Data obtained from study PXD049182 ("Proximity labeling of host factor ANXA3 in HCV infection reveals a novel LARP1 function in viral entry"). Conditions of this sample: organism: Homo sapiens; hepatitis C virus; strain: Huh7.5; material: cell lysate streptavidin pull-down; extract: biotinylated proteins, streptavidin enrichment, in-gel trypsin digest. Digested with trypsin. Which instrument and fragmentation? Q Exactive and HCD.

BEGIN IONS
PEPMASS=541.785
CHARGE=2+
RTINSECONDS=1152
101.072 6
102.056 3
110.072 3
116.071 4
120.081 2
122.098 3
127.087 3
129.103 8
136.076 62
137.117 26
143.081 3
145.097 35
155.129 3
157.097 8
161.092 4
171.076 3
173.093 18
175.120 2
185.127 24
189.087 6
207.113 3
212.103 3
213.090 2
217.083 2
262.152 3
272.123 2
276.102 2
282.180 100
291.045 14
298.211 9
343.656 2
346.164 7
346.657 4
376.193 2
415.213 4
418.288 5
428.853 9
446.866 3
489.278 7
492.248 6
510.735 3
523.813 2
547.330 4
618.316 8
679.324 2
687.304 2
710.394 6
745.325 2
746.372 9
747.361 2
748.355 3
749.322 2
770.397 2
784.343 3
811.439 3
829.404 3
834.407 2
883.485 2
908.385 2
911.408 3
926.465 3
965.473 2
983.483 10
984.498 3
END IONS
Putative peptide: VGDTYER(+10)PK(+8) - good, 95%
PTMs: a heavy SILAC label on R7 and a heavy SILAC label on K9
Theoretical neutral mass: 1081.5523 Da
Cleavages seen: 7 of 8
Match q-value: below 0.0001
Protein match: Fibronectin (FN1, P02751)
Measured neutral mass: 1081.555 Da
Peak identities: 155.129 = y1, 418.288 = y3, 547.330 = y4, 710.394 = y5, 811.439 = y6, 926.465 = y7, 983.483 = y8, 492.248 = y8(2+), 157.097 = b2, 272.123 = b3, 137.117 = y1-H2O, 965.473 = y8-H2O, 911.408 = b8-NH3, 129.103 = a2, 102.056 = immonium E, 136.076 = immonium Y